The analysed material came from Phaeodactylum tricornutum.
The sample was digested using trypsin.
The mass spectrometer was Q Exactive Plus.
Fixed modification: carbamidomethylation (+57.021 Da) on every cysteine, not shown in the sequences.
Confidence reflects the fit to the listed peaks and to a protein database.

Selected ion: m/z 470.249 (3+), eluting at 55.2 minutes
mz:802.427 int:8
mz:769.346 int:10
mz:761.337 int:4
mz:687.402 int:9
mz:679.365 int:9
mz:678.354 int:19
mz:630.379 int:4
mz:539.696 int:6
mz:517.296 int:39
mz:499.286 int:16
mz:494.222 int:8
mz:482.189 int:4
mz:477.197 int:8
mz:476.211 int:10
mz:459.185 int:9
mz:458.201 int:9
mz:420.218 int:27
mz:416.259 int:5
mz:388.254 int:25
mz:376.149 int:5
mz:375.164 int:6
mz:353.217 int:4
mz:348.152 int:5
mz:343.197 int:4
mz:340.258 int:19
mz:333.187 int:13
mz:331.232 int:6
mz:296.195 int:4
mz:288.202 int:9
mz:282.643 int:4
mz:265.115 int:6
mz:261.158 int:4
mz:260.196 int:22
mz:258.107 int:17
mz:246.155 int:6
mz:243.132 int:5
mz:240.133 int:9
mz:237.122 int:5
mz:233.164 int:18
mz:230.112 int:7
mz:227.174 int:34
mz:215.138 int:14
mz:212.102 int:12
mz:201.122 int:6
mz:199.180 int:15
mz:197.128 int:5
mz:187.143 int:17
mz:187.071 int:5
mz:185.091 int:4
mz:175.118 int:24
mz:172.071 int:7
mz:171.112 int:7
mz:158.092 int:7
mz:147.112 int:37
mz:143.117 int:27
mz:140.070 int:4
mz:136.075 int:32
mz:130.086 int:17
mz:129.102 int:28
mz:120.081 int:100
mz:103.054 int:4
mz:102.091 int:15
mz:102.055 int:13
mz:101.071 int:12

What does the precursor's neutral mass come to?
Taking the proton mass 1.00728 off the m/z and then multiplying by 3 gives 1407.725 Da.

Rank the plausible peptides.
QTYTLDGIEGALK (confidence 0.99)

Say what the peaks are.
101.071 a1; 102.055 immonium E; 129.102 y1-H2O; 130.086 y1-NH3; 136.075 immonium Y; 147.112 y1; 212.102 b2-H2O; 230.112 b2; 258.107 int(EGA); 260.196 y2; 331.232 y3; 375.164 b3-H2O; 376.149 b3-NH3; 388.254 y4; 476.211 b4-H2O; 477.197 b4-NH3; 494.222 b4; 499.286 y5-H2O; 517.296 y5; 630.379 y6; 687.402 y7; 761.337 b7-H2O; 802.427 y8

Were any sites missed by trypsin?
Zero missed sites.

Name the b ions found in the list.
b2 and b4.